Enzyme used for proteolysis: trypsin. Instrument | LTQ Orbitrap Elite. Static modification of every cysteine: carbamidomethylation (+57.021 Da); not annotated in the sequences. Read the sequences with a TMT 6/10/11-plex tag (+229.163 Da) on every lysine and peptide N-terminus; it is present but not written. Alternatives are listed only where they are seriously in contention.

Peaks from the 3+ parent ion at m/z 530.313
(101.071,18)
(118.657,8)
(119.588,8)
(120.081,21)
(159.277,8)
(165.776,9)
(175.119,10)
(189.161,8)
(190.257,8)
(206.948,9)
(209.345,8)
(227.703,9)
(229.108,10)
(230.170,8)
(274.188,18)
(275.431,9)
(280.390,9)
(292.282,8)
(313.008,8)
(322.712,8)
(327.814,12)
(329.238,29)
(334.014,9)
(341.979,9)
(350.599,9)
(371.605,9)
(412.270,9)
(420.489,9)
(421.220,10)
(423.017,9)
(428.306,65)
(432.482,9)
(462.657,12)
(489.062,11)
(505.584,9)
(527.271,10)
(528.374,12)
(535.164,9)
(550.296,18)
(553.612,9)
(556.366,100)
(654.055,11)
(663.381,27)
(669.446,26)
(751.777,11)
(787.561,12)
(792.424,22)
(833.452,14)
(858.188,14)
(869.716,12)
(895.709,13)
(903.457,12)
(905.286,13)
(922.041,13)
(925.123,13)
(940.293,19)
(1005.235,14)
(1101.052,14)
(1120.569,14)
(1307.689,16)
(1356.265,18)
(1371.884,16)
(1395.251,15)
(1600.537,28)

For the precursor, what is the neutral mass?
1587.917 Da, the result of (m/z minus 1.00728) times 3.

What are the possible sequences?
VVQLQELFEVR (confidence 99%)

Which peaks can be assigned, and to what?
556.366 b3 | 428.306 b2 | 329.238 b1 | 663.381 y5 | 669.446 b4 | 792.424 y6 | 120.081 immonium F | 550.296 y4 | 274.188 y2 | 101.071 immonium Q | 903.457 y7-17 | 528.374 a3 | 175.119 y1 | 230.170 whole tag

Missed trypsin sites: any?
Zero.

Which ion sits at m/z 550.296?
Ion y4 is the peak at m/z 550.296: the last 4 residues (FEVR), charge 1+.